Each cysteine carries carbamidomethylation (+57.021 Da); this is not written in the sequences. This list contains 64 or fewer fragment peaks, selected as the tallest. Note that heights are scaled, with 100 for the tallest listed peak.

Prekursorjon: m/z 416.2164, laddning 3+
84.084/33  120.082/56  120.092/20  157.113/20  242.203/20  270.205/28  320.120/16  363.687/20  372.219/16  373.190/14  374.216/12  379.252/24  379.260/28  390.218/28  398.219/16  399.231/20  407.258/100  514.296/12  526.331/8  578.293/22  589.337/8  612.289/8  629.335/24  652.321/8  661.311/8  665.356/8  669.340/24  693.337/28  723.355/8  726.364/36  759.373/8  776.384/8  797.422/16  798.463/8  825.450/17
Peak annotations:
m/z 120.08: immonium F
m/z 363.69: b6(2+)
m/z 379.26: a3
m/z 390.22: b3-NH3
m/z 398.22: int. IHF
m/z 407.26: b3
m/z 514.30: y5-CH4SO
m/z 578.29: y5
m/z 652.32: b5-NH3
m/z 669.34: b5
m/z 693.34: y6
m/z 726.36: b6
m/z 825.45: b7
Peptide call: RIHFDGVM[Oxidation]QK 95%
Modifications: oxidation on M8; Molecular formula: C54H87N17O15S; Monoisotopic mass: 1245.6288 Da; Protein: Ribose import permease protein RbsC (rbsC, P36948); Order taken from the database: R1-H3, M8-K10

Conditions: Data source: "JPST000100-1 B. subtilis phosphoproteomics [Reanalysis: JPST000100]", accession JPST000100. The sample was obtained from Bacillus subtilis. Sample conditions: extract: phosphopeptide enrichment. The enzyme used for digestion was trypsin. The instrument used was TripleTOF 5600.